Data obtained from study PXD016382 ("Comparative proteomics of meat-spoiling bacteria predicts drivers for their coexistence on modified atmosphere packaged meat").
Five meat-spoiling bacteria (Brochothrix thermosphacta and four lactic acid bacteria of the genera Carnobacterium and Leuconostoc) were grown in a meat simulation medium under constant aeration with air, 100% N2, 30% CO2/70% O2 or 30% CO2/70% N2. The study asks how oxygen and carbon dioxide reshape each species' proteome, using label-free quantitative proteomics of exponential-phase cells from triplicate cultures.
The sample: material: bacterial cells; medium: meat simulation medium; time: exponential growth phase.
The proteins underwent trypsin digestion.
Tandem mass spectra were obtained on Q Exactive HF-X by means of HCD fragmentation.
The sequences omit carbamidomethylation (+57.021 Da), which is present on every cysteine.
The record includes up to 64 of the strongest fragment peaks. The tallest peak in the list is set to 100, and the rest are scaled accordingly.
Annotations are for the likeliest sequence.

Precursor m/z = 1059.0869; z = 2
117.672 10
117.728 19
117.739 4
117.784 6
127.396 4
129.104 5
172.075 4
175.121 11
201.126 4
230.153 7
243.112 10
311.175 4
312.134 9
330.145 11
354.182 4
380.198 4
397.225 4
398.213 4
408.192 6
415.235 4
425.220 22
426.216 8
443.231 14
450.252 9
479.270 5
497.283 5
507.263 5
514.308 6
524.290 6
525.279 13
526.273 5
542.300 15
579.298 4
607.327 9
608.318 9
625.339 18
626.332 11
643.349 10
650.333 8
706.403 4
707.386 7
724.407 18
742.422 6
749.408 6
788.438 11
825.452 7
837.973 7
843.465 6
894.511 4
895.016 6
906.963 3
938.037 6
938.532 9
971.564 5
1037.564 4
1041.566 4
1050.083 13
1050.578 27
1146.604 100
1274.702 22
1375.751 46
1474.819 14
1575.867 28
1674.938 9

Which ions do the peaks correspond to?
172.075 b2; 175.121 y1; 201.126 SL internal; 230.153 TK internal; 243.112 b3; 312.134 b4-H2O; 330.145 b4; 415.235 a5; 425.220 b5-H2O; 443.231 b5; 450.252 y3; 514.308 a6; 524.290 b6-H2O; 525.279 b6-NH3; 542.300 b6; 579.298 y4; 625.339 b7-H2O; 643.349 b7; 650.333 y5; 724.407 b8-H2O; 742.422 b8; 749.408 y6; 788.438 y14^2+; 825.452 b9-H2O; 837.973 y15^2+; 843.465 b9; 894.511 y16^2+; 895.016 y16^2+ isotope; 938.037 y17^2+; 938.532 y17^2+ isotope; 971.564 b10; 1050.083 prec-H2O^2+; 1050.578 prec-NH3^2+; 1146.604 y10; 1274.702 y11; 1375.751 y12; 1474.819 y13; 1575.867 y14; 1674.938 y15

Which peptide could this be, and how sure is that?
NGASLVTVTKPNSVVAEQFR - 0.99